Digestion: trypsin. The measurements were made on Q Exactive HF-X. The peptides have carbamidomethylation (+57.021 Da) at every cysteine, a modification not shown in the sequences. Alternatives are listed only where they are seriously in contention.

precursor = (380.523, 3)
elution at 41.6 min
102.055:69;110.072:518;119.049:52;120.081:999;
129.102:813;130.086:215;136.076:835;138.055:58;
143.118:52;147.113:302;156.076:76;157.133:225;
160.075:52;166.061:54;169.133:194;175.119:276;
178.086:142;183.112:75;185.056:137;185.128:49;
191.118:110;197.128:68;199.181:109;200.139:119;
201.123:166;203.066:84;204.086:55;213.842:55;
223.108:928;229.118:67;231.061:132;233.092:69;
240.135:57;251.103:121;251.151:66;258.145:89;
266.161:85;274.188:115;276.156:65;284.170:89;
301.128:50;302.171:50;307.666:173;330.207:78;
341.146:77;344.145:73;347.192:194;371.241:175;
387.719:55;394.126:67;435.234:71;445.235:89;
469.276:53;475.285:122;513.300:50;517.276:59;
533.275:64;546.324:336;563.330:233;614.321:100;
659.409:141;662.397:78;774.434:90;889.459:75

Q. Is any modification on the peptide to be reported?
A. No modifications to list.

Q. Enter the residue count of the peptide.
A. It contains 10 residues.

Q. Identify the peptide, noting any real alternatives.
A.
#1 SYDDLAKAEK - 99%

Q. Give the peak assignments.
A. 102.055 [immonium E], 129.102 [y1-H2O], 130.086 [y1-NH3], 136.076 [immonium Y], 147.113 [y1], 223.108 [a2], 233.092 [b2-H2O], 251.103 [b2], 258.145 [y2-H2O], 276.156 [y2], 330.207 [y6^2+], 344.145 [int(DDL)], 347.192 [y3], 387.719 [y7^2+], 394.126 [int(YDD)], 445.235 [y8^2+], 475.285 [y4], 546.324 [y5], 659.409 [y6], 774.434 [y7], 889.459 [y8]

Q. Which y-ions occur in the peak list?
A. y1, y2, y3, y4, y5, y6, y7 and y8.

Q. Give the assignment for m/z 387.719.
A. The ion y7^2+ accounts for m/z 387.719: the last 7 residues (DLAKAEK), charge 2+.

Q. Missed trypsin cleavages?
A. Yes: after K7 (1 in all).